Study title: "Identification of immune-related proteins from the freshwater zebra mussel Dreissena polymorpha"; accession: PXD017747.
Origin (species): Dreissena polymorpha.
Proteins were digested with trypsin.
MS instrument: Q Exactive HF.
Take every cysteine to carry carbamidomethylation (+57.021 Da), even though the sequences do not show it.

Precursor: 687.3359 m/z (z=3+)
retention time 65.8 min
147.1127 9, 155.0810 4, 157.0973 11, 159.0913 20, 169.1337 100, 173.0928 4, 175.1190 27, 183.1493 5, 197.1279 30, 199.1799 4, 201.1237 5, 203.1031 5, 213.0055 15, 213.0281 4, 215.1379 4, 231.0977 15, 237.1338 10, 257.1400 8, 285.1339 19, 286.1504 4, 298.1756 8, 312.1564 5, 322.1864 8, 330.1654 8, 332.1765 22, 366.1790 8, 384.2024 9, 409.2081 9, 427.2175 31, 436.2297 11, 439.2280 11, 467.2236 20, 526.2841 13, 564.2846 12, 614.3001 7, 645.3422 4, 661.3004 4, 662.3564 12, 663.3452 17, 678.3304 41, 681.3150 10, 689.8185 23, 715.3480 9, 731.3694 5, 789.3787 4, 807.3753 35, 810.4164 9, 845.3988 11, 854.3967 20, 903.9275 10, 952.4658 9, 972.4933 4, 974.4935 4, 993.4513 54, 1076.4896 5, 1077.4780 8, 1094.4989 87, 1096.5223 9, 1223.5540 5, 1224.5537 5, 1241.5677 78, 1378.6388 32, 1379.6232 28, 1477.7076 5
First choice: GVPVTEVHFTWENQNFR, probability 99%
Mods: none | Explained intensity: 81% | Backbone bonds with an ion: 14 of 16 | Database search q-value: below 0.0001 | From protein: Uncharacterized protein (DPMN_023267, A0A9D4R9R3) | Location: 44-60 | Stretches of unproven order: G1-V2, T5-E6
Peak labels:
175.1190	y1
322.1864	y2
436.2297	y3
564.2846	y4
678.3304	y5
807.3753	y6
993.4513	y7
1094.4989	y8
1241.5677	y9
1378.6388	y10
689.8185	y10^2
1477.7076	y11
854.3967	y13^2
903.9275	y14^2
952.4658	y15^2
157.0973	b2
661.3004	y5-17
1076.4896	y8-18
1077.4780	y8-17
1223.5540	y9-18
1224.5537	y9-17
845.3988	y13-18^2
169.1337	internal VP-28
197.1279	internal VP
201.1237	internal VT
203.1031	internal TE-28
231.0977	internal TE
237.1338	internal VH
257.1400	internal HF-28
285.1339	internal HF
298.1756	internal PVT
312.1564	internal VTE-18
330.1654	internal VTE
366.1790	internal EVH
384.2024	internal VHF
427.2175	internal PVTE
467.2236	internal TEVH
526.2841	internal PVTEV
663.3452	internal PVTEVH
159.0913	imm. W